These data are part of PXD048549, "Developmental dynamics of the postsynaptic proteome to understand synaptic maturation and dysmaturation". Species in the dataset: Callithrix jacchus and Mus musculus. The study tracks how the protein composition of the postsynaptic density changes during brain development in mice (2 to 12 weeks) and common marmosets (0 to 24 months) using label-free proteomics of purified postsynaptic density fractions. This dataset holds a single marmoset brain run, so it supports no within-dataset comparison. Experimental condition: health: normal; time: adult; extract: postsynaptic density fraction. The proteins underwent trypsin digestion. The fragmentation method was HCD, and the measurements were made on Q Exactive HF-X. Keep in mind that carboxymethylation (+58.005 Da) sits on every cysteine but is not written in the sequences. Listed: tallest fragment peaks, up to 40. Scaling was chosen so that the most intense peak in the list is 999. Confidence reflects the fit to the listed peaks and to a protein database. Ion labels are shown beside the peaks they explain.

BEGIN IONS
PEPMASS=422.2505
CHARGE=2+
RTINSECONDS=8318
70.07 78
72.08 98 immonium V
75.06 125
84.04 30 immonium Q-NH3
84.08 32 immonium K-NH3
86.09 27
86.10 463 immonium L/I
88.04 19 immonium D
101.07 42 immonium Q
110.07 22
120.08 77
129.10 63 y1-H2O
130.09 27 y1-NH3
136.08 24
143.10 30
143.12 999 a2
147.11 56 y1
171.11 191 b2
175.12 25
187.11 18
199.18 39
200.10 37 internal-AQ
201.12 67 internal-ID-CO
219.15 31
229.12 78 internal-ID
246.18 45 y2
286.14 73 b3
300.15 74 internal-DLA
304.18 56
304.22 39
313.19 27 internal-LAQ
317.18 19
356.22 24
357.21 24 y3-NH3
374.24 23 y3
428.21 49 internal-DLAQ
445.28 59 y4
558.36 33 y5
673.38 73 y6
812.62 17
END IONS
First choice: GIDLAQVK
Certainty: very high
PTMs: none
Matched intensity: 80%
Organism: Callithrix jacchus
Measured neutral mass: 842.486 Da